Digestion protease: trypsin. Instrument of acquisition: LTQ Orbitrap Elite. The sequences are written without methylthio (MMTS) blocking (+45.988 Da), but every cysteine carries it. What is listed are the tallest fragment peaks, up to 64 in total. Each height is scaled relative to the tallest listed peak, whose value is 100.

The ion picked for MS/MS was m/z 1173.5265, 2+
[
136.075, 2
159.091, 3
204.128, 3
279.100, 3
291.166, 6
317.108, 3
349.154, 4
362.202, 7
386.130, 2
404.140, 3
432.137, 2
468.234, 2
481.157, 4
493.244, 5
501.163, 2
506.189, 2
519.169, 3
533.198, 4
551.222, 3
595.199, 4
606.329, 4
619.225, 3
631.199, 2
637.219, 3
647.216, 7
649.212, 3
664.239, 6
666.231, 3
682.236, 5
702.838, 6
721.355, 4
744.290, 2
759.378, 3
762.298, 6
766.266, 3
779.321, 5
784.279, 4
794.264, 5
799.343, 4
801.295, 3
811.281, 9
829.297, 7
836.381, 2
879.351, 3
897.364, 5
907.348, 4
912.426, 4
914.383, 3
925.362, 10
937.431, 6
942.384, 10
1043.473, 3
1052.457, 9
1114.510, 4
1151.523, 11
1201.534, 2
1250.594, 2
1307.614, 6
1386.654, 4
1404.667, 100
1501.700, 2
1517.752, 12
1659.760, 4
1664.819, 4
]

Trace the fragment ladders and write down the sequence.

Precursor: m/z 1173.5265; charge: 2+; neutral mass: 2345.038 Da.

We read the y series from the C-terminus, starting from water plus a proton (19.018):
y? 291.166: +272.148 = an unread stretch
y? 362.202: +71.036 = A
y? 493.244: +131.042 = M
y? 606.329: +113.085 = L/I
y? 721.355: +115.026 = D
y? 836.381: +115.026 = D
y? 937.431: +101.050 = T
y? 1052.457: +115.026 = D
y? 1151.523: +99.066 = V
y? 1250.594: +99.071 = V
y? 1307.614: +57.020 = G
y? 1404.667: +97.053 = P
y? 1517.752: +113.085 = L/I
y? 1664.819: +147.067 = F
Gap between the last y ion and the whole peptide (MH+): 681.23 = an unread stretch

b series, reading in from the N-terminus, initial value a proton (1.007):
b2 279.100: +278.093 = a mass that would fit D + Y, or F + M, or M + M(+15.99)
b4 481.157: +202.057 = a mass that would fit D + S
b5 595.199: +114.042 = N
b6 682.236: +87.037 = S
b7 829.297: +147.061 = F
b8 942.384: +113.087 = L/I

What the steps support is {278.093}{202.057}NSFLPGVVDTDDLMA{272.148}; they leave the rest open. Any L could be I.

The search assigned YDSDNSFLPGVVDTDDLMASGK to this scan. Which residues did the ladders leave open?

The gap of 278.093 is YD, calculated 278.090.
The gap of 202.057 is SD, calculated 202.059.
The gap of 272.148 is SGK, calculated 272.148.
Its calculated mass is 2345.037 Da, and the precursor gives 2345.038.

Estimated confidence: firm, 99%
Peak assignments:
291.166 y3
362.202 y4
493.244 y5
606.329 y6
721.355 y7
836.381 y8
937.431 y9
1052.457 y10
1151.523 y11
1250.594 y12
1307.614 y13
1404.667 y14
702.838 y14++
1517.752 y15
759.378 y15++
1664.819 y16
279.100 b2
481.157 b4
595.199 b5
682.236 b6
829.297 b7
942.384 b8
1386.654 y14-H2O
925.362 b8-NH3
914.383 a8
317.108 internal-SDN
404.140 internal-SDNS
432.137 internal-DSDN
136.075 immonium Y